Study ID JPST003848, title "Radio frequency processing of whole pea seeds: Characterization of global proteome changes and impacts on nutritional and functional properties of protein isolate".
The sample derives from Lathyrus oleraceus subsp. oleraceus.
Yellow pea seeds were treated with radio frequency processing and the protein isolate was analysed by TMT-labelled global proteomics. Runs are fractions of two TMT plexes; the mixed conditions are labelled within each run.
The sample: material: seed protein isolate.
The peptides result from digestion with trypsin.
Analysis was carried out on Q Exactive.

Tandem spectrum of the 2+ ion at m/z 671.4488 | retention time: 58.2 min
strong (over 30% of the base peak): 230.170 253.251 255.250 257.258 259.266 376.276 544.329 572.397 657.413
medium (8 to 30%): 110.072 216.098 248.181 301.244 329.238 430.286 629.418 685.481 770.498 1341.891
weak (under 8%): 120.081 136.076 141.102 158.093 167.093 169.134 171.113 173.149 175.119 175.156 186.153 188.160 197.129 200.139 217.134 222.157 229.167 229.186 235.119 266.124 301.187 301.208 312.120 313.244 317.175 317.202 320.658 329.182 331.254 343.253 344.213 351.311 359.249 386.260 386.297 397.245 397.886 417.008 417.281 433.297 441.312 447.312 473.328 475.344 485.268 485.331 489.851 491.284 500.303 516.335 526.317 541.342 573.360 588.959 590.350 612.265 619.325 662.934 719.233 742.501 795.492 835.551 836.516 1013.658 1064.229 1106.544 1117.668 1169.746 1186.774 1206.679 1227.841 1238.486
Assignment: (+229.16)-VTNIIPVK(+229.16)
P(correct): 0.99
Calculated monoisotopic mass: 1340.8797 Da | Share of listed intensity explained: 47% | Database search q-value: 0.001 | From protein: Coatomer subunit delta (KIW84_066191, A0A9D5ABA7) | Measured neutral mass: 1340.883 Da
Peak labels: 376.276 -> y1 +K(+229.16) | 475.344 -> y2 +V | 572.397 -> y3 +P | 685.481 -> y4 +I | 1013.658 -> y7 +TNI | 329.238 -> b1 +(+229.16)-V | 430.286 -> b2 +T | 544.329 -> b3 +N | 657.413 -> b4 +I | 770.498 -> b5 +I | 359.249 -> y1-NH3 | 526.317 -> b3-H2O | 301.244 -> a1 | 516.335 -> a3 | 629.418 -> a4 | 742.501 -> a5 | 662.934 -> prec-NH3++ | 1341.891 -> prec | 329.182 -> TNI internal | 230.170 -> cleaved tag